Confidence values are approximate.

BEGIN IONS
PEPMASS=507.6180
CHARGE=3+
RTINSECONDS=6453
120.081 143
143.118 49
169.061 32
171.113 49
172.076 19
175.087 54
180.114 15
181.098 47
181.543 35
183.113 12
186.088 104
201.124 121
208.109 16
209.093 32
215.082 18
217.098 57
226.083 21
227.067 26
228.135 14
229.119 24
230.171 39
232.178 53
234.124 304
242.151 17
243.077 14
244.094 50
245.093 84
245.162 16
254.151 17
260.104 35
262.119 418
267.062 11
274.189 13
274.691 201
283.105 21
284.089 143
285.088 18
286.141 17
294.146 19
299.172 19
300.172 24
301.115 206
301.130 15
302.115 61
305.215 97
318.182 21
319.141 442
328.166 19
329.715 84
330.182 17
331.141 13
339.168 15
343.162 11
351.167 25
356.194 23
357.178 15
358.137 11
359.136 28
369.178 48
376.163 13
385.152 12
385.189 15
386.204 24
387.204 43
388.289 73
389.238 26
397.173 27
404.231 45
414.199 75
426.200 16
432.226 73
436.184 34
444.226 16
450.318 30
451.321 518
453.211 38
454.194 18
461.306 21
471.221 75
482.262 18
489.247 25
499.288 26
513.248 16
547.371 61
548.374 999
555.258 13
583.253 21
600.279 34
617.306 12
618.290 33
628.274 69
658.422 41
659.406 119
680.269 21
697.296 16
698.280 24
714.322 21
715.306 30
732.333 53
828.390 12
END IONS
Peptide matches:
1) NFGIGQDIQPK(+304.21): almost certain
Calculated mass: 1519.8319 Da
Matched intensity: 71%
Bonds covered: 8 of 10
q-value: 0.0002
Observed mass: 1519.832 Da
Peak annotations: imm(F) 120.08; int. GI-CO 143.12; int. GI 171.11; int. GQ 186.09; int. DI-CO 201.12; int. GIG 228.14; int. DI 229.12; a2+ 234.12; int. IQ 242.15; int. QD 244.09; b2-NH3+ 245.09; b2+ 262.12; y2++ 274.69; int. IGQ 299.17; int. GQD 301.12; b3-H2O+ 301.13; b3-NH3+ 302.12; cleaved tag 305.22; int. FGI 318.18; b3+ 319.14; int. GIGQ 356.19; int. QDI 357.18; a4+ 404.23; int. IGQD 414.20; b4+ 432.23; y1+ 451.32; b5+ 489.25; y2+ 548.37; b6-NH3+ 600.28; b6+ 617.31; y3-H2O+ 658.42; y3-NH3+ 659.41; b7-H2O+ 714.32; b7-NH3+ 715.31; b7+ 732.33; b8-NH3+ 828.39

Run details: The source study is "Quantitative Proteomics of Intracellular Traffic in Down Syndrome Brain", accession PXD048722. Sample organism: Mus musculus. Cortex synaptic (Triton-insoluble) fraction; urea/thiourea extraction, barocycler trypsin digestion, TMTpro 16plex labelling, high-pH reversed-phase fractionation with concatenation; nanoLC C18 on Orbitrap Eclipse with FAIMS (CV -45/-60/-75), HCD MS2. Experimental condition: strain: Ts65Dn x B6C3F1 offspring; material: cerebral cortex synaptic fraction; extract: Triton-insoluble synaptic fraction. The sample was digested using trypsin.